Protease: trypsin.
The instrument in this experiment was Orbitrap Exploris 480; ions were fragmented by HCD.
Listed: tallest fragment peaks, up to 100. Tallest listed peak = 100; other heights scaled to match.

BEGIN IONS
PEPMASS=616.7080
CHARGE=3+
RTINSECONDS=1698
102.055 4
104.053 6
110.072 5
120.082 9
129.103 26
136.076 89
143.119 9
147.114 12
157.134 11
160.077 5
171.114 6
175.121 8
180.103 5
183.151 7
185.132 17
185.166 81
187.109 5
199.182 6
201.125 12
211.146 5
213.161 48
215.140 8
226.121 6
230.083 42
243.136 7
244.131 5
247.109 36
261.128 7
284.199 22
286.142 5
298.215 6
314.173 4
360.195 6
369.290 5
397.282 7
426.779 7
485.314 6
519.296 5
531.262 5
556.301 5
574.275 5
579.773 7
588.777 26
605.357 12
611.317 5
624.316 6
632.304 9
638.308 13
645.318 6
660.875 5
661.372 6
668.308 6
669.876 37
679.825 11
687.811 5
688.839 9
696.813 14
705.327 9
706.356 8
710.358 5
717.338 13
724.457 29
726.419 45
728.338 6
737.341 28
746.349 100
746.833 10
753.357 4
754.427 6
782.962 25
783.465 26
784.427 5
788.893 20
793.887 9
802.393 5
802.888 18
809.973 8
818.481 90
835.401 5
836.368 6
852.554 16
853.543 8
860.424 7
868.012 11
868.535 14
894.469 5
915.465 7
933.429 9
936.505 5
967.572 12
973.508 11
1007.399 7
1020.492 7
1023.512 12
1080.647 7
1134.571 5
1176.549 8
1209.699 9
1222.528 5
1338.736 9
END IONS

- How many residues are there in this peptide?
  16 residues.

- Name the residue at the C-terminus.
  That is lysine (K).

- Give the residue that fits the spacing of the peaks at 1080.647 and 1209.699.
  The observed gap, 129.052, agrees with the residue mass of glutamate (E), 129.043.

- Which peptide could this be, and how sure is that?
  LVALIEELDKPRPQVK
ID confidence: 99%

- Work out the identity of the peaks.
  y14++ at 818.481, a2+ at 185.166, b2+ at 213.161, y12++ at 726.419, y11++ at 669.876, y6+ at 724.457, y1-H2O+ at 129.103, y13++ 13C at 783.465, y13++ at 782.962, b3+ at 284.199, y7+ at 852.554, y8+ at 967.572, y1+ at 147.114, y10++ at 605.357, y15++ at 868.012, y11+ at 1338.736, y10+ at 1209.699, y14-NH3++ at 809.973, y9+ at 1080.647, y7++ at 426.779, b4+ at 397.282, y11-NH3++ at 661.372, internal ALI at 298.215, a4+ at 369.290, y11-H2O++ at 660.875, immonium E at 102.055

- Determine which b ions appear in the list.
  b2, b3 and b4.